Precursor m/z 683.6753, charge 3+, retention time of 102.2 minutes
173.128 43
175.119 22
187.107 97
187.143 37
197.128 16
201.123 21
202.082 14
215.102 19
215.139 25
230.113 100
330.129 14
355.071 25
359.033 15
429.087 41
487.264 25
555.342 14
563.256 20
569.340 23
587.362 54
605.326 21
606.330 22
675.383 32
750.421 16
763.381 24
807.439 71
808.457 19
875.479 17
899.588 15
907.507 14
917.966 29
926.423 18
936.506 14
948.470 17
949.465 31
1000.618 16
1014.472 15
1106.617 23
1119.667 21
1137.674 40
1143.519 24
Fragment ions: 187.11 (a2+), 215.10 (b2+), 330.13 (b3+), 563.26 (b11-H2O++), 587.36 (y5+), 750.42 (y6+), 807.44 (y7+), 917.97 (y17++), 1014.47 (b10+), 1143.52 (b11+)
Potential peptides:
1. DVDDGLKAAEEVGYPVMIK (0.90)
Formula: C90H145N21O31S
Monoisotopic mass: 2048.0136 Da
Precursor mass error: -4.7 ppm
Explained intensity: 32%
Backbone bonds with an ion: 7 of 18
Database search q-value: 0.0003
Source protein: Acetyl-CoA carboxylase 1 (Acaca, A0A8C2N3F7)
Protein positions: 331-349
Organism: Cricetulus griseus
Residues the ladder does not order: D1-V2, D4-E10, P15-K19

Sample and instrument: The specimen is from Cricetulus griseus. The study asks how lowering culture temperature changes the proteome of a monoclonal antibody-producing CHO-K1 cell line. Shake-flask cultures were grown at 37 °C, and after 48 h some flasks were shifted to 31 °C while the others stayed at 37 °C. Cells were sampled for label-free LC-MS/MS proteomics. Recorded for this sample: strain: CHO-K1 (monoclonal antibody producing); material: cells; medium: SFM-II; treatment: 37 °C (no shift). Enzymatic digestion was performed using trypsin. Mass spectrometer: Orbitrap Eclipse. Fragmentation method: HCD.